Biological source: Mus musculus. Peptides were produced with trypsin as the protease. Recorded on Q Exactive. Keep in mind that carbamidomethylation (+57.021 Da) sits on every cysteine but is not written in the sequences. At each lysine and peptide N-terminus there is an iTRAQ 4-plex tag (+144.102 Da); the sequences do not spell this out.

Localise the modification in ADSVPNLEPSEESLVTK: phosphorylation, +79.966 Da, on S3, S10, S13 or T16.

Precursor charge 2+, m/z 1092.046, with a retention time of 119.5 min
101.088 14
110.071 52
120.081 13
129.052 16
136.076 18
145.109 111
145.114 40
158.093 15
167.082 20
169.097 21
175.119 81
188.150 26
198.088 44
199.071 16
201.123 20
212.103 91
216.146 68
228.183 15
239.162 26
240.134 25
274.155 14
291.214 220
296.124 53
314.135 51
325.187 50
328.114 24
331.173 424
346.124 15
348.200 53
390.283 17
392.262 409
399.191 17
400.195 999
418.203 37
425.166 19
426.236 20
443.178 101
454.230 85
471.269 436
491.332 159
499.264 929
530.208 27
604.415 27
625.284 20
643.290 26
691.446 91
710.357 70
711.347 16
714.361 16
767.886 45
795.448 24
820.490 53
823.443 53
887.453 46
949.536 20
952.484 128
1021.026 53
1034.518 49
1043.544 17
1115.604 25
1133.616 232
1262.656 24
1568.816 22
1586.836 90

It sits on S3: ADS(+79.97)VPNLEPSEESLVTK. Fits S3, not S10: y(9) at 1133.616, y(10) at 1262.656 and y(13) at 1586.836. S3 accounts for y(5) at 691.446, y(9) at 1133.616 and y(13) at 1586.836, which S13 cannot do. Agreement with y(2) at 392.262, y(3) at 491.332 and y(9) at 1133.616 is found for S3 but not for T16.

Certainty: confident, 99%
Peak annotations: 400.195: b(3)-H3PO4 | 499.264: b(4)-H3PO4 | 331.173: b(2) | 392.262: y(2) | 1133.616: y(9) | 291.214: y(1) | 491.332: y(3) | 952.484: b(8)-H3PO4 | 145.109: intact tag | 443.178: internal EPSE | 691.446: y(5) | 212.103: internal PN | 1586.836: y(13) | 454.230: internal PNLE | 710.357: b(6)-H3PO4 | 216.146: b(1) | 823.443: b(7)-H3PO4 | 820.490: y(6) | 296.124: internal EPS-H2O | 314.135: internal EPS | 325.187: internal PNL | 604.415: y(4) | 530.208: internal PSEES | 188.150: a(1) | 643.290: internal PSEESL | 1115.604: y(9)-H2O | 1262.656: y(10) | 328.114: internal SEE-H2O | 1568.816: y(13)-H2O | 201.123: internal SL | 949.536: y(7) | 346.124: internal SEE